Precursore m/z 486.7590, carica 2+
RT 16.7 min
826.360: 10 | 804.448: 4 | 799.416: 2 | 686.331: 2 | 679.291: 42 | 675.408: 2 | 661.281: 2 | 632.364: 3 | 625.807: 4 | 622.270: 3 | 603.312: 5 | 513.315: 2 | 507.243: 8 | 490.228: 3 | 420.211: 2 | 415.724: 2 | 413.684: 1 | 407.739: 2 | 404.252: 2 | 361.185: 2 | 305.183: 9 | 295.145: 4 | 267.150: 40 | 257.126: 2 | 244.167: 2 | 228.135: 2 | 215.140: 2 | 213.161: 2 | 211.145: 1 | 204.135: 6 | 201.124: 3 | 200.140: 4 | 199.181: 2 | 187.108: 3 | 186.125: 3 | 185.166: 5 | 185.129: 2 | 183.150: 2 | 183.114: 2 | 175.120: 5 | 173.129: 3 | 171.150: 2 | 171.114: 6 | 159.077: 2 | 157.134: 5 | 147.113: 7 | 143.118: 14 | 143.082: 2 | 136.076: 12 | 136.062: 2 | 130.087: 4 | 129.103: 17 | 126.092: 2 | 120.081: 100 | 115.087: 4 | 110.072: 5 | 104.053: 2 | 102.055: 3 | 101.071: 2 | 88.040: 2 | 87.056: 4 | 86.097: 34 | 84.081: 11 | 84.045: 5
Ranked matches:
1) AANILEGER (confidence 90%)
Formula: C40H69N13O15; Calculated monoisotopic mass: 971.5036 Da; Intensity explained: 16%; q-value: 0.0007; Order not shown by the fragments: G7-E8
Assigned peaks:
mz,ion
84.045,imm. E-H2O
86.097,imm. L/I
87.056,imm. N
102.055,imm. E
115.087,a2
143.082,b2
175.120,y1
257.126,b3
361.185,y3
415.724,y7²⁺
490.228,y4
603.312,y5

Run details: The sample: organism: mouse cecal microbiota; treatment: 100% U-13C glucose labelling; medium: deoxygenated M9 medium with 0.3 g/L sodium thioglycolate; setting: anaerobic incubation. Protease: trypsin. The instrument in this experiment was Orbitrap Fusion Lumos; ions were fragmented by HCD.